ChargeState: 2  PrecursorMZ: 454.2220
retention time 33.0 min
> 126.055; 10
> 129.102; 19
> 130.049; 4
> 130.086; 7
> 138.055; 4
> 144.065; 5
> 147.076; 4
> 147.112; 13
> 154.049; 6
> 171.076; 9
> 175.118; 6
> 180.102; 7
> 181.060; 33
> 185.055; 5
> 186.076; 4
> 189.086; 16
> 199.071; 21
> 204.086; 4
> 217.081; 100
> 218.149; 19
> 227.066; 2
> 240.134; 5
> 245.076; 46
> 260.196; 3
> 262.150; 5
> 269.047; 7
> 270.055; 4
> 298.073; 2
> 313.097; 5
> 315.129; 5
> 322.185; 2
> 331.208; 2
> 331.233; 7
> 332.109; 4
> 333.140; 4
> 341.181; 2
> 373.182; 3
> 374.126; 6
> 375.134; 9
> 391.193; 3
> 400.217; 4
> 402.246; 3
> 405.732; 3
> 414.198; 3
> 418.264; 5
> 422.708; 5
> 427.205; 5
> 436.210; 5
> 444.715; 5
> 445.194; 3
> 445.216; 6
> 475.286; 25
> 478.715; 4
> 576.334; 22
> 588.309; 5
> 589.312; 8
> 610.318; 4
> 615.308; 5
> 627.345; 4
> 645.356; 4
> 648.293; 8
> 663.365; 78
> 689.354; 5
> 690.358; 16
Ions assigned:
147.112: y1
218.149: y2
331.233: y3
418.264: y4
475.286: y5
576.334: y6
663.365: y7
245.076: b2
332.109: b3
129.102: y1-H2O
130.086: y1-NH3
645.356: y7-H2O
227.066: b2-H2O
217.081: a2
445.216: precursor-H2O++
171.076: ST-H2O internal
189.086: ST internal
333.140: STGS internal
Ranked matches:
1) DESTGSIAK	high
Protein match: Fructose-bisphosphate aldolase A (ALDOA, P04075)
Observed mass: 906.429 Da
Cleavage: one end was not made by the enzyme
Residues the ladder does not order: D1-E2

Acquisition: Biological source: Homo sapiens. Recorded for this sample: material: serum; depletion: top 12 abundant proteins depleted; extract: Jacalin lectin enrichment (T/Tn glycopeptides), high-pH fractionated. The protease used was trypsin. Spectra were acquired by HCD fragmentation; the instrument was Orbitrap Fusion.